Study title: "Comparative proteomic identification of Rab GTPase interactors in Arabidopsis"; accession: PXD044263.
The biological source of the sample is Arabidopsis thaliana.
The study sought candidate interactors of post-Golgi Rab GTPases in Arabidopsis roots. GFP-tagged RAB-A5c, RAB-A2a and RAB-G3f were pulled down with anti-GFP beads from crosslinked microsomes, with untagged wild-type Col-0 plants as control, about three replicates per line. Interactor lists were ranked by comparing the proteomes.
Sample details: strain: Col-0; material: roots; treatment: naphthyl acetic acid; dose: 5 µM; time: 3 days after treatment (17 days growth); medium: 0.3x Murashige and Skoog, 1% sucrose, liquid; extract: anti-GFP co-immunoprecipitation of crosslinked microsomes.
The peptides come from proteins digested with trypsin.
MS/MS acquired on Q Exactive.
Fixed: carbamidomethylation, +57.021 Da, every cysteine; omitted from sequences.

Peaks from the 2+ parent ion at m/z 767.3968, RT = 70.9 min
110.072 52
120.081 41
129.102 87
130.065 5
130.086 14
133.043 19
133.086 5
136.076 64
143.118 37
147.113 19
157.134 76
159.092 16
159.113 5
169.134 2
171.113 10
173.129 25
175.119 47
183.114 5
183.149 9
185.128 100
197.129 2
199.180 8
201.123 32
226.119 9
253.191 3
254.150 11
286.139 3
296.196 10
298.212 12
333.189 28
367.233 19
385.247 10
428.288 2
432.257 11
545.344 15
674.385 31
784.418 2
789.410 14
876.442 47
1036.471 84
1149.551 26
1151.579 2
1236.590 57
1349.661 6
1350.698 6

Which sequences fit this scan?
ALLSLCSDELVSAR
How sure: good
Alternatives: n/a

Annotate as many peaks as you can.
133.043: immonium C(cam), 157.134: a2, 173.129: int LS-CO, 175.119: y1, 183.114: int LS-H2O, 185.128: b2, 201.123: int LS, 298.212: b3, 333.189: y3, 367.233: b4-H2O, 385.247: b4, 432.257: y4, 545.344: y5, 674.385: y6, 789.410: y7, 876.442: y8, 1036.471: y9, 1149.551: y10, 1236.590: y11